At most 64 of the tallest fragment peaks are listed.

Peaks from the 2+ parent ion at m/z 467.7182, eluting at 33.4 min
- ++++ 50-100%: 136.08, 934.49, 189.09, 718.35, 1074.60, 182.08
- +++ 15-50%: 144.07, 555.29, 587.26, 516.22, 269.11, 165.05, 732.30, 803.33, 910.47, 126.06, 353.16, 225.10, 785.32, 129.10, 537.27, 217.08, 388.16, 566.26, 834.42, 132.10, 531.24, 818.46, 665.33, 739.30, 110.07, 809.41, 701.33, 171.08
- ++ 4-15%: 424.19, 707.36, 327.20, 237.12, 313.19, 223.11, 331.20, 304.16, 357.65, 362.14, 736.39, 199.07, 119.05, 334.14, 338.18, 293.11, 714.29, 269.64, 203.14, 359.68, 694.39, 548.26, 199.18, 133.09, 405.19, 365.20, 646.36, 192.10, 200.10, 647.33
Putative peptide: DTYSHQAL
Match probability: 98%
PTMs: none
Formula: C40H59N11O15
Monoisotopic mass: 933.4192 Da
Mass error: +2.8 ppm
Share of listed intensity explained: 44%
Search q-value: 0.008
From protein: Histone lysine demethylase PHF8 (PHF8, Q9UPP1)
Taxon: Homo sapiens
Residues whose order the peaks leave open: D1-T2, S4-H5
Annotated peaks: 136.08 immonium Y, 189.09 a2, 718.35 y6, 555.29 y5, 516.22 internal YSHQ, 732.30 b6, 803.33 b7, 353.16 internal SHQ, 785.32 b7-H2O, 217.08 b2, 388.16 internal YSH, 132.10 y1, 110.07 immonium H, 701.33 y6-NH3, 424.19 internal SHQA, 313.19 y3-H2O, 331.20 y3, 357.65 b6-H2O(2+), 362.14 b3-H2O, 199.07 b2-H2O, 714.29 b6-H2O, 203.14 y2, 359.68 y6(2+)

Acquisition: The sample under study is from Homo sapiens. Conditions of this sample: material: primary tumor tissue (colon); clinical group: colorectal adenocarcinoma; extract: HLA class I peptides (W6/32 immunoprecipitation). These peptides were analyzed without prior protease digestion. Acquired on Orbitrap Ascend.